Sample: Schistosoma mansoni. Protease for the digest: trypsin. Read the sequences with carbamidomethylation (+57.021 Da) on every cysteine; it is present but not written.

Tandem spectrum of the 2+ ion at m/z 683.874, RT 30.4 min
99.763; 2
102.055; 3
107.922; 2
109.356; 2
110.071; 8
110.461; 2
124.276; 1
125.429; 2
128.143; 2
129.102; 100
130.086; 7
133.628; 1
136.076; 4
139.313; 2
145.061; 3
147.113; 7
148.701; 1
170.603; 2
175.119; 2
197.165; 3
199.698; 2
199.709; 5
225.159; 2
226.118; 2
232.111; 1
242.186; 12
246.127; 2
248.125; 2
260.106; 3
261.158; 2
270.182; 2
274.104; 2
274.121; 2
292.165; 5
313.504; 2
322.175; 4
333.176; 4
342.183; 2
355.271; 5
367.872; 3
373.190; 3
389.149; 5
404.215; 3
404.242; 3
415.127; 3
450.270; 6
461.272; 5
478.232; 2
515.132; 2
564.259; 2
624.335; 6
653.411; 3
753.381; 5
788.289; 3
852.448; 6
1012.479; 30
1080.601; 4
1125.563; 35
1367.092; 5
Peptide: LKICVEYKGEK
How sure: almost certain, 99%
Modified residues: only the fixed ones
Chemical formula: C61H103N15O18S
Backbone bonds with an ion: 8 of 10
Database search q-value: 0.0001
Precursor neutral mass: 1365.733 Da
Order not fixed by the main ion series: L1-K2, G9-E10
Explained peaks: 102.055 [imm(E)] | 129.102 [y1-H2O] | 130.086 [y1-NH3] | 136.076 [imm(Y)] | 147.113 [y1] | 225.159 [b2-NH3] | 242.186 [b2] | 333.176 [y3] | 355.271 [b3] | 373.190 [int ICV] | 389.149 [int CVE] | 461.272 [y4] | 478.232 [int EYKG] | 624.335 [y5] | 753.381 [y6] | 852.448 [y7] | 1012.479 [y8] | 1125.563 [y9]